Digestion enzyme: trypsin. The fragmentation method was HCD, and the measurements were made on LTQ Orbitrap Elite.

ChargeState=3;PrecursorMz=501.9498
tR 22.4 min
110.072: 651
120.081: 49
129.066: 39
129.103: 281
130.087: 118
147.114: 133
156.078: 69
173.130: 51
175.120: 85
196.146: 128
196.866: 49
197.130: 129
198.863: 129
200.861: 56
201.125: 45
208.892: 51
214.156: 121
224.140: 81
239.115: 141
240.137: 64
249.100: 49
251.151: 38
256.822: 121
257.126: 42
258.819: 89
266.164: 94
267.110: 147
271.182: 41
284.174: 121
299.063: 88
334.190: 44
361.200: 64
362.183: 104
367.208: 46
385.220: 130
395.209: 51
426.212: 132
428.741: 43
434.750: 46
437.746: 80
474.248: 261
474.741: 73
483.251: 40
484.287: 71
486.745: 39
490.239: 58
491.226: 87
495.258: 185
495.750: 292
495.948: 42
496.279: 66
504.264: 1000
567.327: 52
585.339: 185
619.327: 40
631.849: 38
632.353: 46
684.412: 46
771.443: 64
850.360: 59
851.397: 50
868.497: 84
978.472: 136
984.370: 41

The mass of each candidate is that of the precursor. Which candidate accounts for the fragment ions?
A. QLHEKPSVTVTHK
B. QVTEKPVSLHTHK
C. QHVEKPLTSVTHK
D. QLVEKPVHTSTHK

QLHEKPSVTVTHK, option A. Looking at matched b and y ions, we get 11 for A, 3 for B, 4 for C and 4 for D.

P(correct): 0.99
Fragment annotation: 110.072 imm H, 129.103 y1-H2O, 130.087 y1-NH3, 147.114 y1, 214.156 a2, 224.140 b2-H2O, 266.164 y2-H2O, 284.174 y2, 334.190 y6-NH3++, 361.200 b3-H2O, 362.183 b3-NH3, 367.208 b6++, 385.220 y3, 395.209 int. HEK, 434.750 y8++, 484.287 y4, 490.239 b4-H2O, 491.226 b4-NH3, 495.948 p-H2O+++, 496.279 p-NH3+++, 567.327 y5-H2O, 585.339 y5, 619.327 b5-NH3, 631.849 y11++, 632.353 y11++ M+1, 684.412 y6, 771.443 y7, 868.497 y8